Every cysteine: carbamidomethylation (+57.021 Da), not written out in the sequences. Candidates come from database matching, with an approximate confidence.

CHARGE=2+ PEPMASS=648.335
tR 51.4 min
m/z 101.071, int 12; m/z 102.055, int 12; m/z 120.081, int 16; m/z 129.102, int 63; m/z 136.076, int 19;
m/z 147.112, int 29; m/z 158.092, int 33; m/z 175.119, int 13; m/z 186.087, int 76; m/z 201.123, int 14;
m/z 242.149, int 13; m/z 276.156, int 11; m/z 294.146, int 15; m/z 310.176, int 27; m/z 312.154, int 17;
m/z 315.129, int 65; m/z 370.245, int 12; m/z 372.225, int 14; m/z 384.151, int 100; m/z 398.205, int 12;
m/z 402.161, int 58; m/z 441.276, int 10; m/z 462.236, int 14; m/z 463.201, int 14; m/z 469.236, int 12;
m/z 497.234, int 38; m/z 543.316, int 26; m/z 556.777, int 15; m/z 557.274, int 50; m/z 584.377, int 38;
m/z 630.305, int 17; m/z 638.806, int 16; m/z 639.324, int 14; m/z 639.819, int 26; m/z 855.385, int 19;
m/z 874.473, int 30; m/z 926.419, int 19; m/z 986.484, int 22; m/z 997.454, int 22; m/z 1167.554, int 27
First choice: KGLAASSQNEYK [high]
Mods: none
Chemical formula: C55H90N16O20
Monoisotopic mass: 1294.6517 Da
Share of listed intensity explained: 32%
Measured neutral mass: 1294.655 Da
Interpreted peaks:
mz,ion
147.112,y(1)
310.176,y(2)
855.385,y(7)
926.419,y(8)
997.454,y(9)
1167.554,y(11)
370.245,b(4)
441.276,b(5)
986.484,b(10)
129.102,y(1)-H2O
639.324,precursor-H2O²⁺
639.819,precursor-NH3²⁺
242.149,internal-GLA
101.071,immonium Q
102.055,immonium E
136.076,immonium Y

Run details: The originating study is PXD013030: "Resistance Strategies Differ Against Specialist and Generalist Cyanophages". Sample conditions: organism: Synechococcus; treatment: cyanophage infection. The protease here was trypsin. Instrument: Q Exactive; fragmentation: HCD.